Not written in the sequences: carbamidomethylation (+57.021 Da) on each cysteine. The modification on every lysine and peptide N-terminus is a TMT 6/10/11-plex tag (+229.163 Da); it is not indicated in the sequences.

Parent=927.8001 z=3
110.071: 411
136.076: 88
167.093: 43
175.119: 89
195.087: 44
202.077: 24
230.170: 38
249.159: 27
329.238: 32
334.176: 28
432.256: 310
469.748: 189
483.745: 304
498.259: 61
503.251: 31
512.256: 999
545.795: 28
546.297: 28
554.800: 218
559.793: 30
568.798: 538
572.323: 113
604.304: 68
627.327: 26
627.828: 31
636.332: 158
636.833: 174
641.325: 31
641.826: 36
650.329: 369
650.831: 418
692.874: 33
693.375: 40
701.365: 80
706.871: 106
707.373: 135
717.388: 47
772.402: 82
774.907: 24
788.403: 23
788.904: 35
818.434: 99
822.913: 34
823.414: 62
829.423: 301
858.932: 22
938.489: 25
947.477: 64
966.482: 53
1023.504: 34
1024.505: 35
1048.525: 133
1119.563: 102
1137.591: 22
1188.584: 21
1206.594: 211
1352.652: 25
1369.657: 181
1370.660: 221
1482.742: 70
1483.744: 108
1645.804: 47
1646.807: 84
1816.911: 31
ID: VQDEAGHGLYLYSATETLGDGSIR
Match confidence: 0.99
Could also be: n/a
Modifications: only the fixed ones
Backbone bonds with an ion: 19 of 23
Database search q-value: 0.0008
Observed mass: 2780.378 Da
Order not shown by the fragments: Q2-D3, G19-D20, G21-I23
Labelled peaks: 110.071 [imm H], 136.076 [imm Y], 167.093 [internal GH-CO], 175.119 [y_1], 195.087 [internal GH], 230.170 [whole tag], 329.238 [b_1], 334.176 [internal GLY], 432.256 [y_4], 483.745 [b_7++], 503.251 [b_8-H2O++], 512.256 [b_8++], 559.793 [b_9-H2O++], 568.798 [b_9++], 572.323 [b_3], 604.304 [y_6], 641.325 [b_10-H2O++], 641.826 [b_10-H2O++ 13C], 650.329 [b_10++], 650.831 [b_10++ 13C], 701.365 [b_4], 706.871 [b_11++], 707.373 [b_11++ 13C], 717.388 [y_7], 772.402 [b_5], 788.403 [b_12++], 788.904 [b_12++ 13C], 818.434 [y_8], 822.913 [b_13-H2O++], 823.414 [b_13-H2O++ 13C], 829.423 [b_6], 858.932 [b_14-NH3++], 938.489 [a_7], 947.477 [y_9], 966.482 [b_7], 1023.504 [b_8], 1024.505 [b_8 13C], 1048.525 [y_10], 1119.563 [y_11], 1188.584 [y_12-H2O], 1206.594 [y_12], 1369.657 [y_13], 1370.660 [y_13 13C], 1482.742 [y_14], 1483.744 [y_14 13C], 1645.804 [y_15], 1646.807 [y_15 13C], 1816.911 [b_15-H2O]

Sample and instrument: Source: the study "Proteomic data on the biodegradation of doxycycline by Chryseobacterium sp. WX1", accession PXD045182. Material from Chryseobacterium sp. P567 was analysed. Conditions of this sample: strain: WX1; material: cells; time: 24 h; medium: doxycycline degradation medium. Proteolysis: trypsin. Spectra were recorded on Orbitrap Exploris 480 using HCD fragmentation.